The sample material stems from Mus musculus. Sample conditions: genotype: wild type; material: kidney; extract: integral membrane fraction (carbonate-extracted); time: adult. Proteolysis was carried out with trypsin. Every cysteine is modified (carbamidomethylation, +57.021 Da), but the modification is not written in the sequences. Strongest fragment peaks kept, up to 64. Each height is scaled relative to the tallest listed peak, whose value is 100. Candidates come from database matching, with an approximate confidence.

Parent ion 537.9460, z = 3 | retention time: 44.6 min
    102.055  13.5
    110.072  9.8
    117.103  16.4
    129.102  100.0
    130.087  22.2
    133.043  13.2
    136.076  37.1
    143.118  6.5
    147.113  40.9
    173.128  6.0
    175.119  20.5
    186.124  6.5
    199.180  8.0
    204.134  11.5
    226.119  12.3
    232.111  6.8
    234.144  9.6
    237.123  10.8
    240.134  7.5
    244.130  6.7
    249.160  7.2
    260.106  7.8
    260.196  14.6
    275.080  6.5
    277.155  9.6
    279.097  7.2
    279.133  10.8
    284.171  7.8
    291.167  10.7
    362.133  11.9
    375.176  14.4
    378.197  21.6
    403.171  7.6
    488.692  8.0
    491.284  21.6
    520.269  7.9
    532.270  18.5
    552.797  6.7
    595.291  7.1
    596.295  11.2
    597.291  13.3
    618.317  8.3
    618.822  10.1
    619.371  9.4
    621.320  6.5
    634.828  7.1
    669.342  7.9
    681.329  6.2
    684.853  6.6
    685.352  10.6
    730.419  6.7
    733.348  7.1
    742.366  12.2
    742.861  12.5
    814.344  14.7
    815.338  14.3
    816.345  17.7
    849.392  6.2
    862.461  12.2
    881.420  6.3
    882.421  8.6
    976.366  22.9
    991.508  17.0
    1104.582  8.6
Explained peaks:
ion	m/z
y1 +K	147.113
y2 +G	204.134
y3 +S	291.167
y4 +S	378.197
y5 +L	491.284
y6 +K	619.371
y8 +NE	862.461
y9 +E	991.508
y10 +L	1104.582
y10(2+)	552.797
y12(2+) +TY	684.853
y13(2+) +D	742.366
b2 +KD	244.130
b5 +TYL	621.320
b13(2+)	733.348
y1-18	129.102
y1-17	130.087
y2-18	186.124
y7-18	730.419
b2-18	226.119
parent-17(3+)	532.270
imm(E)	102.055
imm(Y)	136.076
y12(2+) M+1	685.352
y13(2+) M+1	742.861
Likeliest peptide: KDTYLENEKLSSGK
Match confidence: confident
Alternative assignments: -
PTMs: none | Monoisotopic mass: 1610.8152 Da | Precursor error: +0.6 ppm | Intensity explained: 52% | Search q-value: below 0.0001 | Protein: Dolichyl-diphosphooligosaccharide--protein glycosyltransferase subunit 1 (Rpn1, Q91YQ5) | Taxon: Mus musculus | Precursor neutral mass: 1610.816 Da | Order taken from the database: T3-Y4, N7-E8